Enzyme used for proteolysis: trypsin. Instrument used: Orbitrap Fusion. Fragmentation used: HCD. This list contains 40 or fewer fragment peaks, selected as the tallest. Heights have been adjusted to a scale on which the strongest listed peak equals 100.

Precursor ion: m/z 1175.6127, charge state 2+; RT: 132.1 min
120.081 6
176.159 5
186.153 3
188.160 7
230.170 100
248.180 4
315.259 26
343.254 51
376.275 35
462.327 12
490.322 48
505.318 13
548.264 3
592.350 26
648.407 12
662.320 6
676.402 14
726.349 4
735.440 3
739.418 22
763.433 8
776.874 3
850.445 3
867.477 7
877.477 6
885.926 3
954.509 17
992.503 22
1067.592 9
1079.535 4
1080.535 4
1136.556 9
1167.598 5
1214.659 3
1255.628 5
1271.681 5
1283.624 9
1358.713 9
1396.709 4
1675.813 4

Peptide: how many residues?
Length: 16 residues.

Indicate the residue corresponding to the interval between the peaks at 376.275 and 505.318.
Measured gap 129.043 versus residue mass 129.043: a match to glutamate (E).

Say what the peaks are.
120.081  imm. F
230.170  intact tag
315.259  a1
343.254  b1
376.275  y1
462.327  a2
490.322  b2
505.318  y2
592.350  y3
648.407  a3
676.402  b3
735.440  a4
739.418  y4
763.433  b4
850.445  y5-NH3
867.477  y5
877.477  b5
954.509  y6
992.503  b6
1067.592  y7
1079.535  b7
1080.535  b7 isotope
1136.556  b8
1214.659  y8
1255.628  a9
1271.681  y9
1283.624  b9
1358.713  y10
1396.709  b10

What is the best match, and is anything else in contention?
(+229.16)-LFWSNDSGFLSQFSEK(+229.16)
Est. probability: 0.99
Could also be: none

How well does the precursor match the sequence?
Calculated m/z 1175.6096 implies an error of +2.6 ppm.

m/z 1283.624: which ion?
m/z 1283.624 = b9; the first 9 residues (LFWSNDSGF), charge 1+.

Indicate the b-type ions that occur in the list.
b1, b2, b3, b4, b5, b6, b7, b8, b9 and b10.